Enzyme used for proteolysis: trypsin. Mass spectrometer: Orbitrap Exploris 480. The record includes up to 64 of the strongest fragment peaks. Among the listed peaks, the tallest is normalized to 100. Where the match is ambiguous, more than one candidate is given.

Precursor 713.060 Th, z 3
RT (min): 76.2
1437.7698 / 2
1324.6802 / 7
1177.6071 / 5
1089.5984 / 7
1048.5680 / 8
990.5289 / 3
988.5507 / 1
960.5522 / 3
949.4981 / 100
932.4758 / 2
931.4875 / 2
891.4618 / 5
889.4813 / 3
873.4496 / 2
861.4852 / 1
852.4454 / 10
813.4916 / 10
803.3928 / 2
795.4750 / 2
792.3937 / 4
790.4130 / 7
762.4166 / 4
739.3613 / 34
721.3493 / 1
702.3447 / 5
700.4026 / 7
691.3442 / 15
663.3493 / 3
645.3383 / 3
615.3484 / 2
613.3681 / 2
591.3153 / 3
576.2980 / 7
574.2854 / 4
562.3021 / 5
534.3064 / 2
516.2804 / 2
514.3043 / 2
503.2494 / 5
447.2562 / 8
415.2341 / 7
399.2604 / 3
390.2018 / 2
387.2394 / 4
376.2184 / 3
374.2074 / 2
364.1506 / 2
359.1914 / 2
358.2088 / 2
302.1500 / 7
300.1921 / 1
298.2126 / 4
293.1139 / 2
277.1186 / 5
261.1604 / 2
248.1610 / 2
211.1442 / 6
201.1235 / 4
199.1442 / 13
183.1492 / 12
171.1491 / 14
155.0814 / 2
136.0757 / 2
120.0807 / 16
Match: VVVTPGFLFEVPIYEAQTK
Estimated confidence: 99%
PTMs: none | Chemical formula: C103H157N21O28 | Theoretical neutral mass: 2136.1507 Da | Matched intensity: 87% | Cleavages seen: 14 of 18 | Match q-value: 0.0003 | Measured neutral mass: 2136.158 Da | Stretches of unproven order: P5-F7, T18-K19
Annotation:
1437.7698 / 2 y12
1324.6802 / 7 y11
1177.6071 / 5 y10
1089.5984 / 7 b10
1048.5680 / 8 y9
990.5289 / 3 unassigned
988.5507 / 1 unassigned
960.5522 / 3 b9
949.4981 / 100 y8
932.4758 / 2 y8-NH3
931.4875 / 2 y8-H2O
891.4618 / 5 unassigned
889.4813 / 3 unassigned
873.4496 / 2 unassigned
861.4852 / 1 unassigned
852.4454 / 10 y7
813.4916 / 10 b8
803.3928 / 2 unassigned
795.4750 / 2 b8-H2O
792.3937 / 4 unassigned
790.4130 / 7 unassigned
762.4166 / 4 unassigned
739.3613 / 34 y6
721.3493 / 1 y6-H2O
702.3447 / 5 int. PIYEAQ
700.4026 / 7 b7
691.3442 / 15 int. PGFLFE
663.3493 / 3 unassigned
645.3383 / 3 unassigned
615.3484 / 2 unassigned
613.3681 / 2 unassigned
591.3153 / 3 unassigned
576.2980 / 7 y5
574.2854 / 4 int. PIYEA
562.3021 / 5 int. PGFLF
534.3064 / 2 unassigned
516.2804 / 2 unassigned
514.3043 / 2 unassigned
503.2494 / 5 int. PIYE
447.2562 / 8 y4
415.2341 / 7 int. PGFL
399.2604 / 3 b4
390.2018 / 2 int. LFE
387.2394 / 4 unassigned
376.2184 / 3 y3
374.2074 / 2 int. PIY
364.1506 / 2 int. YEA
359.1914 / 2 y3-NH3
358.2088 / 2 y3-H2O
302.1500 / 7 int. PGF
300.1921 / 1 int. VVT
298.2126 / 4 b3
293.1139 / 2 int. YE
277.1186 / 5 int. FE
261.1604 / 2 int. FL
248.1610 / 2 y2
211.1442 / 6 int. PI
201.1235 / 4 int. VT
199.1442 / 13 b2
183.1492 / 12 int. PI-CO
171.1491 / 14 a2
155.0814 / 2 int. PG
136.0757 / 2 imm. Y
120.0807 / 16 imm. F